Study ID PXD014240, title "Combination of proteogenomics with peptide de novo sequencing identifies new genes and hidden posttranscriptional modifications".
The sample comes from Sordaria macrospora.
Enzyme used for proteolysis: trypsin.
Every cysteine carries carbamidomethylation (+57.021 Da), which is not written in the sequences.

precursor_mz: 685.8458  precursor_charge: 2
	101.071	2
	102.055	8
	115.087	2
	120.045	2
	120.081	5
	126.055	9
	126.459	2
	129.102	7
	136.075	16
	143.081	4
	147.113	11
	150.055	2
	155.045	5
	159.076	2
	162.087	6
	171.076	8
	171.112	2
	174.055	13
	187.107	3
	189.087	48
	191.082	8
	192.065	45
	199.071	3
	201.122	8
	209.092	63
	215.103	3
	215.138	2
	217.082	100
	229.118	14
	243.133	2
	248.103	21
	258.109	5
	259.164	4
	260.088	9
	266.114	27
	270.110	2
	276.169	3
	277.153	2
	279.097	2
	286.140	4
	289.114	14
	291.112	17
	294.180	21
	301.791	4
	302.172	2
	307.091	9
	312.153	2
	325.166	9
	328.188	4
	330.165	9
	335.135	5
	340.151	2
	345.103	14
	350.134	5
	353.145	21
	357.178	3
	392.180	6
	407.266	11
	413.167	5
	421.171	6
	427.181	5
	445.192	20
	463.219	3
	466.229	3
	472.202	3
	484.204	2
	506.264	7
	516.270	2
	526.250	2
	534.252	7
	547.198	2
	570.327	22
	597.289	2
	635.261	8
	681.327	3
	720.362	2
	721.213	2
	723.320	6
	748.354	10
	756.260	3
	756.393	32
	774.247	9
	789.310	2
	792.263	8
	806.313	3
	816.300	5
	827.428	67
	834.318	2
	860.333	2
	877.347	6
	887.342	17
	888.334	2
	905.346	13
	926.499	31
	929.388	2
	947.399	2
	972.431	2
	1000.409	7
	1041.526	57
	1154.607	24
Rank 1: SEIDVAADYLFK, probability 0.99
Chemical formula: C63H95N13O21
Bonds covered: 9 of 11
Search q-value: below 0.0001
Protein match: Uncharacterized protein (SMACR_01267, A0A8S9A063)
Annotated peaks: 102.055 E immonium | 115.087 int(AA-CO) | 120.081 F immonium | 129.102 y1-H2O | 136.075 Y immonium | 143.081 int(AA) | 147.113 y1 | 171.112 int(VA) | 187.107 int(DV-CO) | 189.087 a2 | 199.071 b2-H2O | 201.122 int(ID-CO) | 215.103 int(DV) | 215.138 int(EI-CO) | 217.082 b2 | 229.118 int(ID) | 243.133 int(EI) | 258.109 int(AAD) | 276.169 y2-H2O | 277.153 y2-NH3 | 279.097 int(DY) | 286.140 int(DVA) | 294.180 y2 | 302.172 a3 | 312.153 b3-H2O | 328.188 int(IDV) | 330.165 b3 | 350.134 int(ADY) | 357.178 int(DVAA) | 392.180 int(DYL) | 407.266 y3 | 421.171 int(AADY) | 427.181 b4-H2O | 445.192 b4 | 463.219 int(ADYL) | 526.250 b5-H2O | 570.327 y4 | 597.289 b6-H2O | 756.393 y6 | 827.428 y7 | 926.499 y8 | 1041.526 y9 | 1154.607 y10